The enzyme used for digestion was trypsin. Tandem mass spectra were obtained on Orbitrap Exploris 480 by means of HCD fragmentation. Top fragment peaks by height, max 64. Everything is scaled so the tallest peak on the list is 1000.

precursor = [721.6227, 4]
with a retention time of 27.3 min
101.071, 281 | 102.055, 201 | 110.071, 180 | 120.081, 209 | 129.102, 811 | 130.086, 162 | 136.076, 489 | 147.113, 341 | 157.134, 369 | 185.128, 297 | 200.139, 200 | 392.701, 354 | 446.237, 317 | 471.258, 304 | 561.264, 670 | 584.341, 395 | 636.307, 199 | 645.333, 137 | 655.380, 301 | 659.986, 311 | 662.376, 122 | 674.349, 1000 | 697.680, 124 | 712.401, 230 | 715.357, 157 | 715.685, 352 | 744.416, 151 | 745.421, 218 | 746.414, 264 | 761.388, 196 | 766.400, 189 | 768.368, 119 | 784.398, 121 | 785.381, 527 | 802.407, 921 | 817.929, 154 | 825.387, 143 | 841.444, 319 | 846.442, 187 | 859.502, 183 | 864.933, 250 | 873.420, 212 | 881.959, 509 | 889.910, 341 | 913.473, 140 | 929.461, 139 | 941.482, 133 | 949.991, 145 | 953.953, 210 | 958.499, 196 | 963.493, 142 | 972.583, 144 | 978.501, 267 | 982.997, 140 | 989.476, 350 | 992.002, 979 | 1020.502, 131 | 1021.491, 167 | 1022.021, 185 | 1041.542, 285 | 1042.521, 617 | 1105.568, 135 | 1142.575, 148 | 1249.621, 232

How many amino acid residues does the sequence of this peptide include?
A total of 28 residues.

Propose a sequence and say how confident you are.
KENVIAGESGGITQHIGAYGVQLDNGQK
Certainty: 99%

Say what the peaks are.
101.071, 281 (imm Q) | 102.055, 201 (imm E) | 110.071, 180 (imm H) | 120.081, 209 (?) | 129.102, 811 (y1-H2O) | 130.086, 162 (y1-NH3) | 136.076, 489 (imm Y) | 147.113, 341 (y1) | 157.134, 369 (int. IA-CO) | 185.128, 297 (int. IA) | 200.139, 200 (?) | 392.701, 354 (y7-H2O 2+) | 446.237, 317 (y4) | 471.258, 304 (b4) | 561.264, 670 (y5) | 584.341, 395 (b5) | 636.307, 199 (?) | 645.333, 137 (?) | 655.380, 301 (b6) | 659.986, 311 (?) | 662.376, 122 (?) | 674.349, 1000 (y6) | 697.680, 124 (?) | 712.401, 230 (b7) | 715.357, 157 (?) | 715.685, 352 (?) | 744.416, 151 (?) | 745.421, 218 (?) | 746.414, 264 (?) | 761.388, 196 (b15 2+) | 766.400, 189 (?) | 768.368, 119 (?) | 784.398, 121 (y7-H2O) | 785.381, 527 (y7-NH3) | 802.407, 921 (y7) | 817.929, 154 (b16 2+) | 825.387, 143 (?) | 841.444, 319 (b8) | 846.442, 187 (b17 2+) | 859.502, 183 (?) | 864.933, 250 (y16 2+) | 873.420, 212 (?) | 881.959, 509 (b18 2+) | 889.910, 341 (?) | 913.473, 140 (?) | 929.461, 139 (?) | 941.482, 133 (?) | 949.991, 145 (y18 2+) | 953.953, 210 (?) | 958.499, 196 (y9) | 963.493, 142 (b19 2+) | 972.583, 144 (?) | 978.501, 267 (y19 2+) | 982.997, 140 (b20-H2O 2+) | 989.476, 350 (?) | 992.002, 979 (b20 2+) | 1020.502, 131 (?) | 1021.491, 167 (?) | 1022.021, 185 (y20 2+) | 1041.542, 285 (b21 2+) | 1042.521, 617 (b11) | 1105.568, 135 (b22 2+) | 1142.575, 148 (?) | 1249.621, 232 (y12)